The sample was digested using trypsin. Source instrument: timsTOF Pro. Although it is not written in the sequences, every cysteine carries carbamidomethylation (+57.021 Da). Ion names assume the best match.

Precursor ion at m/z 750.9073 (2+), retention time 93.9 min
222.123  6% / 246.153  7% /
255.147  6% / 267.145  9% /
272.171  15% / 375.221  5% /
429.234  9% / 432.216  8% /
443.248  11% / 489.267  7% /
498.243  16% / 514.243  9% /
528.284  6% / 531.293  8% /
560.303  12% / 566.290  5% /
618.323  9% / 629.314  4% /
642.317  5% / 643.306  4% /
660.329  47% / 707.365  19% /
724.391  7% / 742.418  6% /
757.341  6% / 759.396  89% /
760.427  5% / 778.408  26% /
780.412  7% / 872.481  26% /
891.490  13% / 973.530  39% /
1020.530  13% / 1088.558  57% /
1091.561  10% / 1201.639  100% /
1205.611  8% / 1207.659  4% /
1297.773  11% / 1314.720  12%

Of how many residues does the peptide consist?
Residues: 13.

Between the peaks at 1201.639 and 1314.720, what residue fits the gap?
The interval measures 113.081 and matches leucine or isoleucine (L/I), residue mass 113.084.

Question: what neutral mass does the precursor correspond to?
1499.800 Da, obtained as 2 × (m/z − 1.00728).

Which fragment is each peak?
246.153 = y2; 272.171 = a2; 429.234 = int DTIV; 432.216 = y4; 443.248 = int LLDT; 528.284 = b4; 531.293 = y5; 642.317 = y6-H2O; 643.306 = y6-NH3; 660.329 = y6; 724.391 = b6-H2O; 742.418 = b6; 759.396 = y7; 872.481 = y8; 973.530 = y9; 1088.558 = y10; 1201.639 = y11; 1314.720 = y12

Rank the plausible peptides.
WLLDTIVEVADAR 0.99
Probably mixed in: FFGQEIAFANIDK/2 at m/z 750.38, with 375.221 = y3; 489.267 = y4; 560.303 = y5; 778.408 = y7; 891.490 = y8; 1020.530 = y9; 1205.611 = y11